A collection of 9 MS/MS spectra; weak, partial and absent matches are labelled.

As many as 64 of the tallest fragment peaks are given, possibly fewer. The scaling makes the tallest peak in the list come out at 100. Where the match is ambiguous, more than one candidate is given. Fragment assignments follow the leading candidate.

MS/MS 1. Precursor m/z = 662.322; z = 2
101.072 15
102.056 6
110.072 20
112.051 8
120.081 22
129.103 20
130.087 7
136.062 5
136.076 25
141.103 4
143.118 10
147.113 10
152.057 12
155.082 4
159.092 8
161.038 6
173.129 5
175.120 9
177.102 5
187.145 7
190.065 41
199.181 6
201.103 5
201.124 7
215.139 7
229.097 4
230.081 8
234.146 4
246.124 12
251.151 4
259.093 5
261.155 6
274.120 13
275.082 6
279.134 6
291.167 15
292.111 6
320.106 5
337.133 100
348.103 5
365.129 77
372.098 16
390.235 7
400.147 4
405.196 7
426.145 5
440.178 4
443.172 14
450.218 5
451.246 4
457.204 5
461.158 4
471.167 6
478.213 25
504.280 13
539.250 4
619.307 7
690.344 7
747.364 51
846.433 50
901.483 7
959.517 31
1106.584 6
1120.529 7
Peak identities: y1 +K (147.11) | y2 +S (234.15) | y3 +G (291.17) | y4 +V (390.24) | y5 +N (504.28) | y6 +D (619.31) | y7 +A (690.34) | y8 +G (747.36) | y9 +V (846.43) | y10 +I (959.52) | y11 +F (1106.58) | b2 +(cam)-C(cam)F (365.13) | b3 +I (478.21) | y1-H2O (129.10) | y1-NH3 (130.09) | a1 (190.07) | a2 (337.13) | a3 (450.22) | Imm-F (120.08)
Best hit: (cam)-C(cam)FIVGADNVGSK
Match probability: 0.70

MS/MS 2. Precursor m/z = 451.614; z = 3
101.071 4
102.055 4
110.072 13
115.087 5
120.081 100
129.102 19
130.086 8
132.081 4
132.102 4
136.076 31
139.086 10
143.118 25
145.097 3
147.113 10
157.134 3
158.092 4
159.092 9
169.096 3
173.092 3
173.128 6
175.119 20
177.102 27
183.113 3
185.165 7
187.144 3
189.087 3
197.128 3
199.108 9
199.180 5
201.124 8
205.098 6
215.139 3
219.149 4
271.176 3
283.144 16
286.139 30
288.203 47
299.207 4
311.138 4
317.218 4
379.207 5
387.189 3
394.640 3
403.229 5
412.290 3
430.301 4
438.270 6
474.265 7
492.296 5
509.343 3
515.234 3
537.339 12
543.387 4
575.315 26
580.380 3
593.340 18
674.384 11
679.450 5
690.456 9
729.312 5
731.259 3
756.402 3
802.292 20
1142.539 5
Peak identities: y1 +R (175.12) | y2 +L (288.20) | y3 +D (403.23) | y4 +A (474.27) | y5 +T (575.32) | y6 +V (674.38) | b2 +(cam)-LK (299.21) | b3 +L (412.29) | b4 +P (509.34) | b5 +A (580.38) | b6 +V (679.45) | y1-NH3 (158.09) | y2-NH3 (271.18) | a1 (143.12) | internal VTAD (387.19)
Best hit: (cam)-LKLPAVVTADLR
Match probability: 0.65
Other candidates: LK(cam)LPAVVTADLR (0.10)

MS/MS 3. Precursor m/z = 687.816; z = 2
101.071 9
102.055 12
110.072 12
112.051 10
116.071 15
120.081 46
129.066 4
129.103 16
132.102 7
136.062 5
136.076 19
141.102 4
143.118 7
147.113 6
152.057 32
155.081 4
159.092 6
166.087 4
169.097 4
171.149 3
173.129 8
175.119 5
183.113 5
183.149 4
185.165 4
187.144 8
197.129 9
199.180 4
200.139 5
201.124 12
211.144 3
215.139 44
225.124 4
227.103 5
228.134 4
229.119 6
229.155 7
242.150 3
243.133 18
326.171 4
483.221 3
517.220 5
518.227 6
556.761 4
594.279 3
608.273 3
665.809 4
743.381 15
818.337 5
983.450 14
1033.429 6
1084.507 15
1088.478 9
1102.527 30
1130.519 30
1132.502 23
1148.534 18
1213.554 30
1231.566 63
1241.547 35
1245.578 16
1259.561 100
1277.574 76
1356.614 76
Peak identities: no ion series assigned
Best hit: no reliable match

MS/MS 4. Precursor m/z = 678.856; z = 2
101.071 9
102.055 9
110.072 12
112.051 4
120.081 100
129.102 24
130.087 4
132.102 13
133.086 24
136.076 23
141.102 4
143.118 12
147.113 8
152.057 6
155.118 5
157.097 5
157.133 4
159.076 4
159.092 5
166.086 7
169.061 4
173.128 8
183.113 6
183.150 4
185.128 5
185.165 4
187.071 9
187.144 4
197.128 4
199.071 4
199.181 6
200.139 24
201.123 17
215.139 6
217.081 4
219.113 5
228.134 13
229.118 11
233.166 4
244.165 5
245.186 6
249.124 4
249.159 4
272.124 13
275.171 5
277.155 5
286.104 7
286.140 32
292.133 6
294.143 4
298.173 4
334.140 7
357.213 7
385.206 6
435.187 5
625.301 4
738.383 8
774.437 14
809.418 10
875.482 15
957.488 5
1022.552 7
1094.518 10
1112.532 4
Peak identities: y1 +I (132.10) | y2 +L (245.19) | b5 (625.30) | b6 +L (738.38) | b7 +A (809.42) | b10 +SES (1112.53) | b10-H2O (1094.52) | internal DAF (334.14) | Imm-E (102.06) | Imm-F (120.08) | Imm-Y (136.08)
Best hit: KYDAFLASESLI
Match probability: 0.85

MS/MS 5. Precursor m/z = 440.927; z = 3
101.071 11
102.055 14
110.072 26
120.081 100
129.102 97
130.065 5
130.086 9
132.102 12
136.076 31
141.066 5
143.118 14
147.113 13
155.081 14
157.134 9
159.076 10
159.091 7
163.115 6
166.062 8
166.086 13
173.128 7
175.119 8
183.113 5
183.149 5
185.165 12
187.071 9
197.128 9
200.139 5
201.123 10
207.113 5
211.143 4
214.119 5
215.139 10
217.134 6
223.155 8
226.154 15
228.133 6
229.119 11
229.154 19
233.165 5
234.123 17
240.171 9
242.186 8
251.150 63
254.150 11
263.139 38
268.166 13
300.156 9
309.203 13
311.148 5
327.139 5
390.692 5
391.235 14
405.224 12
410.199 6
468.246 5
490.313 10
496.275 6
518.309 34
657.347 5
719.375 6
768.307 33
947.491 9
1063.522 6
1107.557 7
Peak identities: y1 +F (166.09) | y2 +P (263.14) | y3 +K (391.24) | b2 +LH (251.15) | b4 +PG (405.22) | b5 +I (518.31) | a2 (223.16) | a5 (490.31) | internal PGI (268.17) | internal IDA (300.16) | internal PGIID (496.28) | Imm-H (110.07) | Imm-F (120.08)
Best hit: LHPGIIDAIKPF
Match probability: 0.99

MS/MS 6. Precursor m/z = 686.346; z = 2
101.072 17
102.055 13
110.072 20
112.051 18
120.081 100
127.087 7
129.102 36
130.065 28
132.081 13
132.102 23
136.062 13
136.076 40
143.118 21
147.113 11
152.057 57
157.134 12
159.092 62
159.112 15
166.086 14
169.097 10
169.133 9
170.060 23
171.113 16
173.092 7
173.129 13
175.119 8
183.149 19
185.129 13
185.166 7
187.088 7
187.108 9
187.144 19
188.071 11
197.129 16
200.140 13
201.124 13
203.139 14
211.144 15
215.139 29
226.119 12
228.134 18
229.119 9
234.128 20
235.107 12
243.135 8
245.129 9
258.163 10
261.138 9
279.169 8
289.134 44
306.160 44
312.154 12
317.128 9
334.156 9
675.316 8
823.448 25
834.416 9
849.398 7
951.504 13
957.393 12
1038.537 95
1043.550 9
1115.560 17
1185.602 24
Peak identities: y1 +F (166.09) | y2 +I (279.17) | y7 (823.45) | y8 +Q (951.50) | y9 +S (1038.54) | y10 +F (1185.60) | b2 +WF (334.16) | b7 (849.40) | a2 (306.16) | Imm-Q (101.07) | Imm-F (120.08) | Imm-W (159.09)
Best hit: WFSQGSRPFIF
Match probability: 0.99

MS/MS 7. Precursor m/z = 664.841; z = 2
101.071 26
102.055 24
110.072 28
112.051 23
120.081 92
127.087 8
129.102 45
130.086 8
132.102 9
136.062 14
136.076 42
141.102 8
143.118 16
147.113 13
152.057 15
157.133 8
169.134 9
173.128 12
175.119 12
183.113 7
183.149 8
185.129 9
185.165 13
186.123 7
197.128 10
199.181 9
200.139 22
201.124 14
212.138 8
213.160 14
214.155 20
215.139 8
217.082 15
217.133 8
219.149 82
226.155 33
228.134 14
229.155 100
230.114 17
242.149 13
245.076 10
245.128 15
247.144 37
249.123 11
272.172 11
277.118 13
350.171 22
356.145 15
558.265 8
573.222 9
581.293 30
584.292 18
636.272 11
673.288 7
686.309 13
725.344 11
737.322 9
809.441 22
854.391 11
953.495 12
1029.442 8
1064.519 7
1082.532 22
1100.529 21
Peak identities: y1 +L (132.10) | y2 +P (229.16) | y5 +PEE (584.29) | y7 +PK (809.44) | y9 +GS (953.50) | y10 +E (1082.53) | b2 +VF (247.14) | b10 (1100.53) | y10-H2O (1064.52) | a2 (219.15) | internal PEE (356.15) | internal PKPEE (581.29) | Imm-E (102.06) | Imm-F (120.08)
Best hit: VFEGSPKPEEPL
Match probability: 0.99

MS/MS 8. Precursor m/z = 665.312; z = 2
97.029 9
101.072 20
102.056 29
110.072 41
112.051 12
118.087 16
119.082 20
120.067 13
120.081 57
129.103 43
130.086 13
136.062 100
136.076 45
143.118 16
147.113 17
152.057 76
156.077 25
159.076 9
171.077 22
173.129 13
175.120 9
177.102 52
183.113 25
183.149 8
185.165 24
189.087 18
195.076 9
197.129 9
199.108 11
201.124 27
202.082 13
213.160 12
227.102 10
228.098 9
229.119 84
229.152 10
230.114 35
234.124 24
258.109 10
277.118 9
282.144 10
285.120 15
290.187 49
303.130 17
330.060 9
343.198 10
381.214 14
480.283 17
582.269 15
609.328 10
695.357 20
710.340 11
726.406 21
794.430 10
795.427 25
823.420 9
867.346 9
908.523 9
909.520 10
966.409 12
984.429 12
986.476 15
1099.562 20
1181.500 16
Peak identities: y1 +V (118.09) | y7 (726.41) | b2 +AS (159.08) | b10 (984.43) | y2-H2O (229.12) | y8-H2O (823.42) | b9-H2O (867.35) | b10-H2O (966.41) | Imm-E (102.06)
Best hit: ASNSEDPPSVVEV
Match probability: 0.80

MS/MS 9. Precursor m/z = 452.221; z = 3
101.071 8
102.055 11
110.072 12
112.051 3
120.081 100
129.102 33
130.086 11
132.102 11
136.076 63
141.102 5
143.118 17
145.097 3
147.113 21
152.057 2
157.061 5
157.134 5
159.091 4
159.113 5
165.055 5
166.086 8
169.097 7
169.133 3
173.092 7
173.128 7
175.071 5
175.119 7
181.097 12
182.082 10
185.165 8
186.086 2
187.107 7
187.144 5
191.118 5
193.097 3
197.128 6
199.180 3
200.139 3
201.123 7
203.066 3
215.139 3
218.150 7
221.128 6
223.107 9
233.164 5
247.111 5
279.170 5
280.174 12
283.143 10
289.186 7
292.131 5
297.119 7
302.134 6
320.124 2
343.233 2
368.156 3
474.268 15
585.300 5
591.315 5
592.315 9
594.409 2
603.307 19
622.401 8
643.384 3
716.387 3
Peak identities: y1 +K (147.11) | y2 +A (218.15) | y3 +A (289.19) | y3 2+ (145.10) | y5 +GQ (474.27) | y6 +E (603.31) | y7 +L (716.39) | b2 +SD (203.07) | b3 +V (302.13) | y1-H2O (129.10) | y1-NH3 (130.09) | y2-H2O (200.14) | y2-NH3 (201.12) | y6-H2O (585.30) | a2 (175.07) | Imm-Q (101.07) | Imm-E (102.06) | Imm-Y (136.08)
Best hit: SDVSSYLEGQAAK
Match probability: 0.99

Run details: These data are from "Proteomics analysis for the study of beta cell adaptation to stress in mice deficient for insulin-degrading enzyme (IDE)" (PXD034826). The specimen is from Mus musculus. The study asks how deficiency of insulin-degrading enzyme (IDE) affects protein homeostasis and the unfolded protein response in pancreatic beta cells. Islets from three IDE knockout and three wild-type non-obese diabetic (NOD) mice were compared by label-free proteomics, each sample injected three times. Islets (~100 per mouse) lysed in RIPA, ethanol-precipitated, reduced/alkylated (TCEP/CAA), trypsin digested; nanoLC on 50 cm C18 column, 180 min gradient, Q Exactive Plus, top-10 data-dependent HCD, triplicate injections. Proteins were proteolysed with trypsin. These are deconvoluted peaks, so an ion of higher charge, the precursor included, can appear at its 1+ m/z.